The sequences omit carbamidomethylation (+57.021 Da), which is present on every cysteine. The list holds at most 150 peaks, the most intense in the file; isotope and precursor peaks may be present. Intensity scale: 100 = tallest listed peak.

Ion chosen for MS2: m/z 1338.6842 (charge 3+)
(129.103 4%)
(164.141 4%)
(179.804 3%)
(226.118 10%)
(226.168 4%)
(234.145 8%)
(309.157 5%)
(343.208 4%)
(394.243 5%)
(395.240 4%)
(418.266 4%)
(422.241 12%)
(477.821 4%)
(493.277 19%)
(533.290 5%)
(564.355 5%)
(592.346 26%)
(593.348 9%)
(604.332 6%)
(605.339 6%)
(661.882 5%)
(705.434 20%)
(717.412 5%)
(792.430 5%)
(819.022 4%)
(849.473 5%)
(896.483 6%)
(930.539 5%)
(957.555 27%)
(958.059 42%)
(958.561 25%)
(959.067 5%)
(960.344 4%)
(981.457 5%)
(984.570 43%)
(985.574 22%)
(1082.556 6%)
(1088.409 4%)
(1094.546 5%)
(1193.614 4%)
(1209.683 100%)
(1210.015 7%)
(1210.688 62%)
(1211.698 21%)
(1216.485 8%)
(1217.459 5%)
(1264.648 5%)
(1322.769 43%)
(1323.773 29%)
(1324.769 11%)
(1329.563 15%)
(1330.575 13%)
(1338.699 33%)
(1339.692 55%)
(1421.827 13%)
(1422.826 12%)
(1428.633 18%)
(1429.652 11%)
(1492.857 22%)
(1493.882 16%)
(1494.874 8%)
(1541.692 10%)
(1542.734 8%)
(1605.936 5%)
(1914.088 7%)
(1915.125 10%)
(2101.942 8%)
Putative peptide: YSSSENYEQQIVIDTQAGSPPNIAVLPQPGLLADLASK, probability 90%
Modified residues: none
Formula: C177H281N45O61
Calculated monoisotopic mass: 4013.0270 Da
Intensity explained: 72%
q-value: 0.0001
Neutral mass: 4013.031 Da
Residues the ladder does not order: Y1-E8, D14-S19, P20-N22, P27-Q28, P29-L31, L35-A36, S37-K38
Explained peaks:
234.15,y2
418.27,y4
533.29,y5
604.33,y6
717.41,y7
984.57,y10
1209.68,y12
605.34,y12^2+
1322.77,y13
661.88,y13^2+
1421.83,y14
1492.86,y15
1605.94,y16
1914.09,y19
957.56,y19^2+
960.34,b8
1088.41,b9
1216.49,b10
1329.56,b11
1428.63,b12
1541.69,b13
129.10,y1-H2O
226.12,PQ internal
309.16,PPN internal
422.24,PPNI internal
493.28,PPNIA internal
592.35,PPNIAV internal
593.35,PPNIAV internal 13C
958.06,y19^2+ 13C
958.56,y19^2+ 13C2
959.07,y19^2+ 13C3
985.57,y10 13C
1210.69,y12 13C
1211.70,y12 13C2
1323.77,y13 13C
1324.77,y13 13C2
1330.58,b11 13C
1422.83,y14 13C

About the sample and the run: The protease used was trypsin. The measurements used Orbitrap Exploris 480 as the mass spectrometer and HCD for fragmentation.